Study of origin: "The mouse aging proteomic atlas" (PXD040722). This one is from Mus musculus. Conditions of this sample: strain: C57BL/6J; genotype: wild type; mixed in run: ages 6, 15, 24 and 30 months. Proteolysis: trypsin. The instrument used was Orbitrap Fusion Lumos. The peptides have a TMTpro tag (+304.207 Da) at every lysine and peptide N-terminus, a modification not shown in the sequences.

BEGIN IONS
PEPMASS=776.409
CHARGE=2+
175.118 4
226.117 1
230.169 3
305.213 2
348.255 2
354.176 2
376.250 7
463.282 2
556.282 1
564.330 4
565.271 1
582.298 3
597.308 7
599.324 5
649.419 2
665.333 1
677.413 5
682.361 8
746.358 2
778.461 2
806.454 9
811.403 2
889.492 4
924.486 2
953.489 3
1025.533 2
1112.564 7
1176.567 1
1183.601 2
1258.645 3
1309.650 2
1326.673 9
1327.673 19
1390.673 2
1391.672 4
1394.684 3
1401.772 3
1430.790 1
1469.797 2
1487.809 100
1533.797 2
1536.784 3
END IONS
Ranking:
  ASTIEM[Oxidation]PQQAR	99%
Modifications: oxidation on M6
Formula: C58[13C]7H111N17[15N]2O22S
Matched intensity: 31%
Cleavages seen: 7 of 10
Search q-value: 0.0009
Protein: Phospholamban (Pln, P61014)
Location: 15-25
Peak assignments: 175.118: y1 +R, 599.324: y5, 746.358: y6 +M[Oxidation], 1176.567: y10, 376.250: b1 +A, 463.282: b2 +S, 564.330: b3 +T, 677.413: b4 +I, 806.454: b5 +E, 953.489: b6 +M[Oxidation], 582.298: y5-NH3, 682.361: y6-CH4SO, 811.403: y7-CH4SO, 924.486: y8-CH4SO, 1025.533: y9-CH4SO, 1112.564: y10-CH4SO, 889.492: b6-CH4SO, 348.255: a1, 649.419: a4, 778.461: a5, 305.213: whole tag